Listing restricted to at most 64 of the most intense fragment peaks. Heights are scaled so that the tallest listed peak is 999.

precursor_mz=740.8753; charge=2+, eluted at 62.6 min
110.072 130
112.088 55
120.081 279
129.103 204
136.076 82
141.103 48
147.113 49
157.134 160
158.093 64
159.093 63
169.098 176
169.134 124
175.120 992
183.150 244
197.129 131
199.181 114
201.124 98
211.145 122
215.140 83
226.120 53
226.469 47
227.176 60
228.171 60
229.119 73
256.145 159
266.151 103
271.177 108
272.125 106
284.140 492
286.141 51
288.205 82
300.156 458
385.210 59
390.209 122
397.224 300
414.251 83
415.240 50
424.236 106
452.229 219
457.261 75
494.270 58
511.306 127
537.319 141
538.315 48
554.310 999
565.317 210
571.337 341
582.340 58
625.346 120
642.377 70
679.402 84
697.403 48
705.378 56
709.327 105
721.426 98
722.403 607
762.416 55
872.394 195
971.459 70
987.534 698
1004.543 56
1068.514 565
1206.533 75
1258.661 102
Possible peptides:
  ALDLPVYFGDAGSR [high]
Theoretical neutral mass: 1479.7358 Da
Intensity explained: 28%
Backbone bonds with an ion: 7 of 13
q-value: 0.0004
Neutral mass: 1479.736 Da
Order taken from the database: A1-D3, F8-D10, A11-S13
Peaks accounted for:
112.088 immonium R-17
120.081 immonium F
136.076 immonium Y
157.134 a2
158.093 y1-17
175.120 y1
300.156 b3
390.209 y4
709.327 y7
872.394 y8
971.459 y9
1068.514 y10

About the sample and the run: Digestion protease: trypsin. The technique used to fragment the peptides was HCD.